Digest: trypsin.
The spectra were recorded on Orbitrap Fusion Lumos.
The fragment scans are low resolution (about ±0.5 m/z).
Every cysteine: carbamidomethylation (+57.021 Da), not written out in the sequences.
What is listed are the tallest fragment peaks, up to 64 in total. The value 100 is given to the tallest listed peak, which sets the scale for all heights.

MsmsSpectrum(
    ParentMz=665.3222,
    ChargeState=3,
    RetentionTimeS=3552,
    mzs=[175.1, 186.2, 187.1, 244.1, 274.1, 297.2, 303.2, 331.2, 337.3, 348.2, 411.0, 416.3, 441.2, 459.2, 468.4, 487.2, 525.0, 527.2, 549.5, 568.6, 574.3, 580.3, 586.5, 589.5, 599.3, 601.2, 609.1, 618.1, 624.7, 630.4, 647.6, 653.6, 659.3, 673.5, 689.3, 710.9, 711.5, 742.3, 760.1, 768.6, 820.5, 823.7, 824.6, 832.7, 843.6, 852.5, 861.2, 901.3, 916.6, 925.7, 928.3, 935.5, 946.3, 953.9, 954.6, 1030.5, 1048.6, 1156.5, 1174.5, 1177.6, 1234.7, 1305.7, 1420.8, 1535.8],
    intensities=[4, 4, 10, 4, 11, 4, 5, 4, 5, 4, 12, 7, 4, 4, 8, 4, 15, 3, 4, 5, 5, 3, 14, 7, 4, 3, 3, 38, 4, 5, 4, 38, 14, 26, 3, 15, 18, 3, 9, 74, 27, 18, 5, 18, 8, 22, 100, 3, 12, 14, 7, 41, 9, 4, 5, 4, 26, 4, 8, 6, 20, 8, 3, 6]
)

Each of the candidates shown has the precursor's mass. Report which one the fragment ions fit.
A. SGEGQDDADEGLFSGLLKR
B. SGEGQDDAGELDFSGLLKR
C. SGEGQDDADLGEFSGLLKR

B

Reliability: 99%
Ion assignments: 175.1 [y(1)]; 274.1 [b(3)]; 303.2 [y(2)]; 331.2 [b(4)]; 337.3 [y(6)++]; 411.0 [y(7)++]; 416.3 [y(3)]; 441.2 [b(5)-H2O]; 459.2 [b(5)]; 525.0 [y(9)++]; 574.3 [b(6)]; 580.3 [y(10)-H2O++]; 586.5 [y(5)]; 589.5 [y(10)++]; 618.1 [y(11)++]; 653.6 [y(12)++]; 659.3 [prec-H2O+++]; 673.5 [y(6)]; 689.3 [b(7)]; 710.9 [y(13)++]; 742.3 [b(8)-H2O]; 768.6 [y(14)++]; 820.5 [y(7)]; 832.7 [y(15)++]; 861.2 [y(16)++]; 916.6 [y(17)-H2O++]; 925.7 [y(17)++]; 928.3 [b(10)-H2O]; 935.5 [y(8)]; 946.3 [b(10)]; 953.9 [y(18)++]; 1048.6 [y(9)]; 1156.5 [b(12)-H2O]; 1174.5 [b(12)]; 1177.6 [y(10)]; 1234.7 [y(11)]; 1305.7 [y(12)]; 1420.8 [y(13)]; 1535.8 [y(14)]